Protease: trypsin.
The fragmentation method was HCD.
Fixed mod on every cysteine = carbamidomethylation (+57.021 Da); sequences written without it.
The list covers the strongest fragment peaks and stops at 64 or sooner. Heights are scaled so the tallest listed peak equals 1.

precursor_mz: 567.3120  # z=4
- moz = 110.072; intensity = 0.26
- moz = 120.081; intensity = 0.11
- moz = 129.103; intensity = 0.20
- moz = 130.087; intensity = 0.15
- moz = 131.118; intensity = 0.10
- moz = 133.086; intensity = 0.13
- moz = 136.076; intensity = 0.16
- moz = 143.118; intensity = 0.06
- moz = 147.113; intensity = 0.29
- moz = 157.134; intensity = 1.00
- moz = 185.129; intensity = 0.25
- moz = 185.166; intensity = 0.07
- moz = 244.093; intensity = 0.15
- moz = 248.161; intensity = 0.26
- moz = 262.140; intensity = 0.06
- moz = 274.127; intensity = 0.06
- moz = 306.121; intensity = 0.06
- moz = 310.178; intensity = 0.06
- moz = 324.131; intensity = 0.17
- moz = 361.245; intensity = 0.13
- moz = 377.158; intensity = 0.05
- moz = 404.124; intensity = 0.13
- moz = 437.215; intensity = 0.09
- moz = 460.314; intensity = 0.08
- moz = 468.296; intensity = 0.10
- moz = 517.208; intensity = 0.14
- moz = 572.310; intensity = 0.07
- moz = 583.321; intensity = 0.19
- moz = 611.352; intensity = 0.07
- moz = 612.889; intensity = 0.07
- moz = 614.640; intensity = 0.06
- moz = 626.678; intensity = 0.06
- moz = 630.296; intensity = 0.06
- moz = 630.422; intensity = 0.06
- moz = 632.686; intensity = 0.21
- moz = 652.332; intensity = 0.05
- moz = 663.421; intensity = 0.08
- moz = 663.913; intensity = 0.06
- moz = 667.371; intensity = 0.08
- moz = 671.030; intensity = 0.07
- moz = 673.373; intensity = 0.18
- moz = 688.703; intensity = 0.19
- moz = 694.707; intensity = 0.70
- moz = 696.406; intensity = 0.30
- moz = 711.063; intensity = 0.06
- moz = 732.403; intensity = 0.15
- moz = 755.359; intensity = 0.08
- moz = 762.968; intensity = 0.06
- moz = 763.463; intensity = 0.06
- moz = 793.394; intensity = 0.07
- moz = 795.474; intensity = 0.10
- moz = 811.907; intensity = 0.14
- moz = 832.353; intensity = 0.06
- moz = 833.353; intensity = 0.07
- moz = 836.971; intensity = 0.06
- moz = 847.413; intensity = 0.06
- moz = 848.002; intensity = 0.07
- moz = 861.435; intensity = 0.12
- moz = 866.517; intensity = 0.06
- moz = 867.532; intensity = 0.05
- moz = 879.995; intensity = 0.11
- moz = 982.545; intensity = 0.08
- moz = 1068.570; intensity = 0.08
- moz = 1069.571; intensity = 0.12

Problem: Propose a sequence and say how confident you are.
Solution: ALADHSM[+15.9949]AQTPRLIDGIVLTK
Reliability: 99%

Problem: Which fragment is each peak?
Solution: 110.07 is imm(H) | 129.10 is y1-H2O | 130.09 is y1-NH3 | 147.11 is y1 | 157.13 is a2 | 185.13 is b2 | 248.16 is y2 | 324.13 is int(ADH) | 361.25 is y3 | 437.22 is int(LADH) | 460.31 is y4 | 612.89 is y11^2 | 630.42 is y6 | 632.69 is y17^3 | 671.03 is y18^3 | 694.71 is y19^3 | 732.40 is y20^3 | 762.97 is y14^2 | 763.46 is y14^2 13C | 848.00 is y16-CH4SO^2 | 880.00 is y16^2
Probably mixed in: ICDQISDAVLDAHLK, 3+, precursor 566.62. Ions: 468.30 is y4 | 517.21 is b4 | 583.32 is y5 | 630.30 is b5 | 696.41 is y6 | 795.47 is y7 | 832.35 is b7 | 866.52 is y8 | 1068.57 is y10